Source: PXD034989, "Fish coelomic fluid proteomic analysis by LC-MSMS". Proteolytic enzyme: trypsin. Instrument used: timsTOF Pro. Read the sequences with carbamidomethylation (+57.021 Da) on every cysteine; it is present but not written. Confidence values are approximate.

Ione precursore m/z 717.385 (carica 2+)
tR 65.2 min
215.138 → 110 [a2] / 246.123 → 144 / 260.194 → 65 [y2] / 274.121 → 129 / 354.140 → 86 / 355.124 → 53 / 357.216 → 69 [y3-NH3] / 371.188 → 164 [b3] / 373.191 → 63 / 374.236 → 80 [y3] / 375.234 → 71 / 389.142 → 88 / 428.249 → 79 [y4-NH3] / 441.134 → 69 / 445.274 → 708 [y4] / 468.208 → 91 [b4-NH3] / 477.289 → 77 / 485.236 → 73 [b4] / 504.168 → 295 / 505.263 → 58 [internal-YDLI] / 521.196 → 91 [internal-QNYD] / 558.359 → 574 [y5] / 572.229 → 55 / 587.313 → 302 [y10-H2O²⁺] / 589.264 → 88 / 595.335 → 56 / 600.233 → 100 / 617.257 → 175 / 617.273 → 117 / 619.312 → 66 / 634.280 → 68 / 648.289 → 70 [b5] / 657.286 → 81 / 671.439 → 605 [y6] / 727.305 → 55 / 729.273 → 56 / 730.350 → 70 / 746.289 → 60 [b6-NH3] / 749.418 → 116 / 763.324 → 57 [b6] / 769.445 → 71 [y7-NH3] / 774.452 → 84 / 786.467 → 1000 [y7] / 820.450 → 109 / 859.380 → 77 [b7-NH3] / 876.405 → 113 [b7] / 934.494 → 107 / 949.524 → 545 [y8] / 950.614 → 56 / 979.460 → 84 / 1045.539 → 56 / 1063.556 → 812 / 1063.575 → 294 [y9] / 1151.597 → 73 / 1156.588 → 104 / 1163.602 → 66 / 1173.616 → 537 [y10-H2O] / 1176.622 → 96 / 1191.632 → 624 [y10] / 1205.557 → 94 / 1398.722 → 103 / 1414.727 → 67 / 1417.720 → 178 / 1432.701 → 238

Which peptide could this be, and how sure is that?
* LEQNYDLIANLK	secure, 99%
Likely interfering peptide: CLVENAGDVAFIK (2+), giving b2 274.12, b3 373.19, y7 749.42, y8 820.45, y9 934.49